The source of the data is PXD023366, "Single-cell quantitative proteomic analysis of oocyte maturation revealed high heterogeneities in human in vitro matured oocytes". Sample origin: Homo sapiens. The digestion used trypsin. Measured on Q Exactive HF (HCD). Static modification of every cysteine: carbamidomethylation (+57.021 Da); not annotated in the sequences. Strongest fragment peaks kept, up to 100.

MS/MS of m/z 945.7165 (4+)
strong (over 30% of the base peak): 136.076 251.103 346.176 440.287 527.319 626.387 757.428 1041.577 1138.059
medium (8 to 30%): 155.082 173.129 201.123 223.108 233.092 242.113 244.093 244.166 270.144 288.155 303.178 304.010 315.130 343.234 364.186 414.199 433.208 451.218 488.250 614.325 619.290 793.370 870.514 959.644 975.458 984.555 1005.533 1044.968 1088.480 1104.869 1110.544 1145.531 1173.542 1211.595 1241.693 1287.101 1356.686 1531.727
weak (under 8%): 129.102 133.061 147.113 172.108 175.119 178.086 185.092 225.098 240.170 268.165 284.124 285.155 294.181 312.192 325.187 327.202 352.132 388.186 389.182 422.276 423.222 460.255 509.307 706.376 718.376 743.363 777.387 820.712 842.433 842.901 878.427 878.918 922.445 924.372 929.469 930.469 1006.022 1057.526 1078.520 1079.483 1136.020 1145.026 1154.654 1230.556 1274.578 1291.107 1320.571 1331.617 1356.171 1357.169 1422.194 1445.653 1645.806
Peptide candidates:
1. YSLSPGIGYMIQDTEDHKVASMDSIGNLMVSPPVK - high, 99%
Molecular formula: C165H263N41O54S3; Bond coverage: 17 of 34; Measured neutral mass: 3778.837 Da; Stretches of unproven order: Y1-S2, P5-I7, G8-M10, I11-D16, H17-D23, P33-V34
Matched peaks: 129.10 [y1-H2O] | 136.08 [Y immonium] | 147.11 [y1] | 155.08 [internal-PG] | 173.13 [internal-SL-CO] | 185.09 [internal-SP] | 201.12 [internal-SL] | 223.11 [a2] | 233.09 [b2-H2O] | 242.11 [internal-SPG] | 244.09 [internal-QD] | 251.10 [b2] | 268.17 [internal-PGI] | 270.14 [internal-SLS-H2O] | 285.16 [internal-IGN] | 288.16 [internal-SLS] | 294.18 [internal-PPV] | 325.19 [internal-PGIG] | 343.23 [y3] | 346.18 [b3-H2O] | 352.13 [internal-GYM] | 364.19 [b3] | 422.28 [y4-H2O] | 423.22 [a4] | 433.21 [b4-H2O] | 440.29 [y4] | 451.22 [b4] | 488.25 [internal-PGIGY] | 509.31 [y5-H2O] | 527.32 [y5] | 619.29 [internal-PGIGYM] | 626.39 [y6] | 718.38 [b7] | 757.43 [y7] | 870.51 [y8] | 984.56 [y9] | 1005.53 [y19^2] | 1041.58 [y10] | 1110.54 [y31^3] | 1154.65 [y11] | 1241.69 [y12] | 1291.11 [y24-NH3^2] | 1356.17 [y25^2] | 1531.73 [y28^2]